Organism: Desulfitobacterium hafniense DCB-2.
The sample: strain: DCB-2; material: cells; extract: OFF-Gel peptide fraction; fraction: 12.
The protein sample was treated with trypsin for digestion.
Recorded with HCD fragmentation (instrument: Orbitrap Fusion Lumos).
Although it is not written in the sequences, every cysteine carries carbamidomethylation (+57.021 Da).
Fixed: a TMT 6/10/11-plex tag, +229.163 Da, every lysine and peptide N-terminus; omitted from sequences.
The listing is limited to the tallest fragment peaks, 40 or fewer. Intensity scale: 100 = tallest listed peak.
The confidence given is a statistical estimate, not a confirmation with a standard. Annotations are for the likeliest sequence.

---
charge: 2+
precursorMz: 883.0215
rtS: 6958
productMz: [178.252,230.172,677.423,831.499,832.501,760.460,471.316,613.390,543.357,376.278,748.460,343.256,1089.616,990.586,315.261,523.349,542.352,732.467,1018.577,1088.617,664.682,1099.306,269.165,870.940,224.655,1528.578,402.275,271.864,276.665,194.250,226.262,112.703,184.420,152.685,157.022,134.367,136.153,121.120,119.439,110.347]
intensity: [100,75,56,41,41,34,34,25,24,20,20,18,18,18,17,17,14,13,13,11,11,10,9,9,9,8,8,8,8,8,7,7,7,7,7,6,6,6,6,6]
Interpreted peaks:
* 376.28 = y1
* 523.35 = y2
* 677.42 = y4
* 748.46 = y5
* 343.26 = b1
* 471.32 = b2
* 542.35 = b3
* 613.39 = b4
* 760.46 = b5
* 831.50 = b6
* 1088.62 = b8
* 315.26 = a1
* 732.47 = a5
* 230.17 = tag ion
* 832.50 = b6 M+1
Possible sequences:
* LQAAFAWAPGFK	0.99
Mods: only the fixed ones
Calculated mass: 1764.0129 Da
Bonds covered: 10 of 11
Protein: Diaminopimelate decarboxylase (lysA, B8G0D4)
Protein's organism: Desulfitobacterium hafniense
Observed mass: 1764.028 Da
Residues whose order the peaks leave open: P9-G10